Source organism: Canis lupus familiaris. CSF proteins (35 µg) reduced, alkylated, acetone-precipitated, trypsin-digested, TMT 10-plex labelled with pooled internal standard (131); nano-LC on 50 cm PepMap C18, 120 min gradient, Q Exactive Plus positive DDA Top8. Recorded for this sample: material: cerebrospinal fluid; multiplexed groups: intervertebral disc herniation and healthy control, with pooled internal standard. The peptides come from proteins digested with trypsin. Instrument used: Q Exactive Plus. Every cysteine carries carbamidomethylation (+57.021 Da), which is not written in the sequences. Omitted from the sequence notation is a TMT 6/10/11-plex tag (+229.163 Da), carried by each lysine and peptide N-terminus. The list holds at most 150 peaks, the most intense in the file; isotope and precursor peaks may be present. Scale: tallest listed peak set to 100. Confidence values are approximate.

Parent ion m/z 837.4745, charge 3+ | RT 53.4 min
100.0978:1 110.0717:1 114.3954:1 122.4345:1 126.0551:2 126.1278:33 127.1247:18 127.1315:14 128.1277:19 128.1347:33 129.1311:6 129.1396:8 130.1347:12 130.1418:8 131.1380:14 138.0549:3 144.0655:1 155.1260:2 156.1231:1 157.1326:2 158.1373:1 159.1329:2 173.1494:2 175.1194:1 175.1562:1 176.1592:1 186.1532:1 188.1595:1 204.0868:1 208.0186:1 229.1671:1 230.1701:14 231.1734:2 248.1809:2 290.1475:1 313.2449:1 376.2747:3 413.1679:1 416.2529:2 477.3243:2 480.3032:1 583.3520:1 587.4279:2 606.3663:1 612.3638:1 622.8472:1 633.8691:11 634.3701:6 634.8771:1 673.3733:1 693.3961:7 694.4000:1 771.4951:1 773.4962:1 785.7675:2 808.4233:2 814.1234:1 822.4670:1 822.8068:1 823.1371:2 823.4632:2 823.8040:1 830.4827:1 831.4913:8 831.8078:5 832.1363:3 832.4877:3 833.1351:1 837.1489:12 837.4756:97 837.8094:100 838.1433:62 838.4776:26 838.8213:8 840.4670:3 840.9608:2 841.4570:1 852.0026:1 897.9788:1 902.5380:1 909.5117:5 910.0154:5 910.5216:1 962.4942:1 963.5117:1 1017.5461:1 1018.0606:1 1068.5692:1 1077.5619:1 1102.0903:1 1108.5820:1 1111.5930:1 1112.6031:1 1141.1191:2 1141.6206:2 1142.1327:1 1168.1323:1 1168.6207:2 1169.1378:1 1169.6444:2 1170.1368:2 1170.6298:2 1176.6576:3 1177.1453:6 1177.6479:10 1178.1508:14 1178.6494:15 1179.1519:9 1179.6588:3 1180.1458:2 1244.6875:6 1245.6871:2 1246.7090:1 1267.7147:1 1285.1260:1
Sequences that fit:
  KEDALNDTKDSETK [99%]
Mods: only the fixed ones
Calculated monoisotopic mass: 2509.4047 Da
Cleavages seen: 11 of 13
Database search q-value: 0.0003
Protein match: Clusterin (CLU, P25473)
Position in protein: 81-94
Observed mass: 2509.402 Da
Assigned peaks: 126.1278: reporter | 127.1247: reporter | 127.1315: reporter | 128.1277: reporter | 128.1347: reporter | 129.1311: reporter | 129.1396: reporter | 130.1347: reporter | 130.1418: reporter | 131.1380: reporter | 230.1701: intact tag | 231.1734: intact tag+i | 376.2747: y(1) | 416.2529: b(3)^2 | 477.3243: y(2) | 583.3520: y(6)^2 | 587.4279: b(1) | 606.3663: y(3) | 622.8472: b(7)^2 | 633.8691: y(7)^2 | 634.3701: y(7)^2+i | 634.8771: y(7)^2+2i | 673.3733: b(8)^2 | 693.3961: y(4) | 694.4000: y(4)+i | 808.4233: y(5) | 831.4913: b(3) | 831.8078: prec-NH3^3 | 832.1363: prec-NH3^3+i | 832.4877: b(3)+i | 837.4756: prec^3 | 837.8094: prec^3+i | 838.1433: prec^3+2i | 838.4776: prec^3+3i | 840.4670: y(11)^2 | 852.0026: b(9)^2 | 897.9788: y(12)^2 | 902.5380: b(4) | 909.5117: b(10)^2 | 910.0154: b(10)^2+i | 910.5216: b(10)^2+2i | 962.4942: y(13)^2 | 1017.5461: b(12)^2 | 1244.6875: b(7) | 1245.6871: b(7)+i